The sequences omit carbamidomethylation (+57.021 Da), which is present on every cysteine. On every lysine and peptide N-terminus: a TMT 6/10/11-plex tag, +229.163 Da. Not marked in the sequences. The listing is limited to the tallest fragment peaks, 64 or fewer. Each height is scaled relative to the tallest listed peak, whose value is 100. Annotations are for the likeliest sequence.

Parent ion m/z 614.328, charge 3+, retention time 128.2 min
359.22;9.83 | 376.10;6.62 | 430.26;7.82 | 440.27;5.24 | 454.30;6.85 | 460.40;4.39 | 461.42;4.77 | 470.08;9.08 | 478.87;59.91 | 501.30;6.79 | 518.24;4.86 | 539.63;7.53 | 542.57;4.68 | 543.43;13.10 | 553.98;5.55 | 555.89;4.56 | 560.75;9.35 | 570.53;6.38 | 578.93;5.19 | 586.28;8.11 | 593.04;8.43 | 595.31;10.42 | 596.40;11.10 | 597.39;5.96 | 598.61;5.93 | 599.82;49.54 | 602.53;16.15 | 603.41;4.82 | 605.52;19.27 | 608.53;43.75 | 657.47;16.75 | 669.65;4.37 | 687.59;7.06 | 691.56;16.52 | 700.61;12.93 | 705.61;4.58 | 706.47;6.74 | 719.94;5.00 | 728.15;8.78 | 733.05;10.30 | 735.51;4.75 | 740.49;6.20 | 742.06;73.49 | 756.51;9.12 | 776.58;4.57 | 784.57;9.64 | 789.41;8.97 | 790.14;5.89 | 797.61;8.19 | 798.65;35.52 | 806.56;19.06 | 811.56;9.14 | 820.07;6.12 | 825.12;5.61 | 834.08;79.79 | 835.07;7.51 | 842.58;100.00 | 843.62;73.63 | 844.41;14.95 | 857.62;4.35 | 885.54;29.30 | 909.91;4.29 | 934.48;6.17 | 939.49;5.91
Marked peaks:
359.22 y3 or b1
430.26 b2
460.40 y4
543.43 b3 or y9++
553.98 b8++
593.04 y10++
608.53 p-H2O+++
657.47 b4
691.56 b10++
706.47 y12++
733.05 b11-H2O++ or y13-H2O++
735.51 y6
742.06 y13++ or b11++
756.51 b5
798.65 b12++
806.56 y7
834.08 b13++
ID: EAINVEQAFQTIAR, carrying a sodium ion in place of a proton (+21.982 Da) at an undetermined site
Reliability: probable, 90%
Source protein: Ras-related protein Rab-7a (RAB7A, P51149)
Location: 158-171

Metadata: Species: Homo sapiens. Digestion enzyme: trypsin. The instrument in this experiment was Orbitrap Fusion Lumos; ions were fragmented by CID. Fragment m/z values are accurate only to about 0.5.